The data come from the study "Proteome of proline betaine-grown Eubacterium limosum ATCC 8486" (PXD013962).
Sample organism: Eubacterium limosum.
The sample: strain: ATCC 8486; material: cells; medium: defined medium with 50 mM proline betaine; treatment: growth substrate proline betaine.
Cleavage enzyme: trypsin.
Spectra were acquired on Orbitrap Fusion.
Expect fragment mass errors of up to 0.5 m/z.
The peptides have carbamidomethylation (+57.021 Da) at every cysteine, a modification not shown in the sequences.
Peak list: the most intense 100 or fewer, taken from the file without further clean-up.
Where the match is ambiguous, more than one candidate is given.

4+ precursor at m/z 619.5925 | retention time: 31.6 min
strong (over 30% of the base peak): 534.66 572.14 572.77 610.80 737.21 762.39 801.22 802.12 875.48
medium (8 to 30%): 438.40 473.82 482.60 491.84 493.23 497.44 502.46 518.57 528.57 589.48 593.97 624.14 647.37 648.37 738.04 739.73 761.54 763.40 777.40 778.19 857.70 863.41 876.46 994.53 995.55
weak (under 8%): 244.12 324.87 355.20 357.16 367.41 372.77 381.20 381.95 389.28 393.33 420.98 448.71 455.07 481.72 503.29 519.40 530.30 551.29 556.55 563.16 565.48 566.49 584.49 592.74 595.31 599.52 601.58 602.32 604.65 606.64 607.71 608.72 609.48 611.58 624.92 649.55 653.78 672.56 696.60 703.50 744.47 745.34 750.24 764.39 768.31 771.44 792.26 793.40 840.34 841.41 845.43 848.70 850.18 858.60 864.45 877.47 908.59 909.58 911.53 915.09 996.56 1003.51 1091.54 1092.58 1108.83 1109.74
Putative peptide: NIHAVLIFKPLPEQLDEEEIK
ID confidence: 0.99
Modified residues: none; Chemical formula: C114H183N27O34; Calculated monoisotopic mass: 2474.3421 Da; Precursor mass error: -0.5 ppm; Matched intensity: 53%; Cleavages seen: 10 of 20; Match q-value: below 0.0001; Species: Eubacterium limosum; Residues the ladder does not order: N1-I7, K9-L11, P12-E13
Fragment annotation: 389.28 (y3); 438.40 (y7++); 491.84 (b13+++); 502.46 (y8++); 534.66 (b14+++); 572.14 (b15+++); 624.14 (b11++); 647.37 (y5); 737.21 (b13++); 739.73 (b19+++); 761.54 (b7); 762.39 (y6); 763.40 (y6 isotope); 777.40 (b20+++); 801.22 (b14++); 857.70 (b15++); 875.48 (y7); 876.46 (y7 isotope); 908.59 (b8); 909.58 (b8 isotope); 1003.51 (y8)